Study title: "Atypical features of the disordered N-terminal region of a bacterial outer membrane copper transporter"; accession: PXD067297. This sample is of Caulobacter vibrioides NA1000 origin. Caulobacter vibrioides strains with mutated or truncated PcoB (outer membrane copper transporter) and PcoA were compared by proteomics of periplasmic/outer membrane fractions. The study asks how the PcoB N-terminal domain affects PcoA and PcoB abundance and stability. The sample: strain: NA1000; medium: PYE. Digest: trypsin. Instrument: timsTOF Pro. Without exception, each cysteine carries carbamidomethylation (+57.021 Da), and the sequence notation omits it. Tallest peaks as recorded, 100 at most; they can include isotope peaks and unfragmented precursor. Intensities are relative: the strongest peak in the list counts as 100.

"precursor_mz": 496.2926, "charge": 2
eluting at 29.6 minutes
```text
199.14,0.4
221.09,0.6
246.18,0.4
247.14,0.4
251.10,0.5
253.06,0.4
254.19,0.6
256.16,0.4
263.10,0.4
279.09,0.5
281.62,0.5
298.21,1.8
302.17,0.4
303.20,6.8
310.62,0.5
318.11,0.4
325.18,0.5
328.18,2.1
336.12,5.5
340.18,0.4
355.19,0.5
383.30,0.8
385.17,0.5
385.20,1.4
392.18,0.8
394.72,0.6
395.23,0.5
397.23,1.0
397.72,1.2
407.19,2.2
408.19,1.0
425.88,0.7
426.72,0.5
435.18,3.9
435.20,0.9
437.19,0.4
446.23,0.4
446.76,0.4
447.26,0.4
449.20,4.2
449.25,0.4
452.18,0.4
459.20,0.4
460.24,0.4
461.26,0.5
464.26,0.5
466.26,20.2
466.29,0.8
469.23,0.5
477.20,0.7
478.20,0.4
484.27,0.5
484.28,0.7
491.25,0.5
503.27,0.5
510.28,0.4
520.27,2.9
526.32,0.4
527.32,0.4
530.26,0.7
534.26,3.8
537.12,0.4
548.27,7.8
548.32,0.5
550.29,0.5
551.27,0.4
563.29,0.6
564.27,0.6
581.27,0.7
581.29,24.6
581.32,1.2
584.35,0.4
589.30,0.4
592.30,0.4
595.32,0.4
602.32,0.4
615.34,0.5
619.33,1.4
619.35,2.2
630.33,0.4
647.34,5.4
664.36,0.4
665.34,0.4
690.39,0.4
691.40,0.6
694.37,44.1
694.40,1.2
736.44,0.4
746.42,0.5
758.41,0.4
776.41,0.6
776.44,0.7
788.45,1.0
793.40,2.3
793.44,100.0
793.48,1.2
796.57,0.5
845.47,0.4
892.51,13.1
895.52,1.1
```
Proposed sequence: VVVIDYGVK
Chance of being right: 0.99
PTMs: none; Calculated monoisotopic mass: 990.5750 Da; Precursor error: -4.4 ppm; Share of listed intensity explained: 78%; Cleavages seen: 8 of 8; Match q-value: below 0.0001; Observed mass: 990.571 Da; Residues the ladder does not order: none
Identified fragments: y(7) = 793.44; y(6) = 694.37; y(5) = 581.29; y(4) = 466.26; y(8) = 892.51; y(3) = 303.20; internal DYG = 336.12; internal IDYG = 449.20; internal DYGV = 435.18; internal VID = 328.18; b(3) = 298.21; y(7) 2+ = 397.23; internal IDY = 392.18; y(7)-NH3 = 776.41; y(5)-H2O = 563.29; internal YG = 221.09; y(5)-NH3 = 564.27; internal VIDY = 491.25; y(8) 2+ = 446.76; y(2) = 246.18; b(8) = 845.47; y(8) 2+ isotope = 447.26; b(5) = 526.32; b(2) = 199.14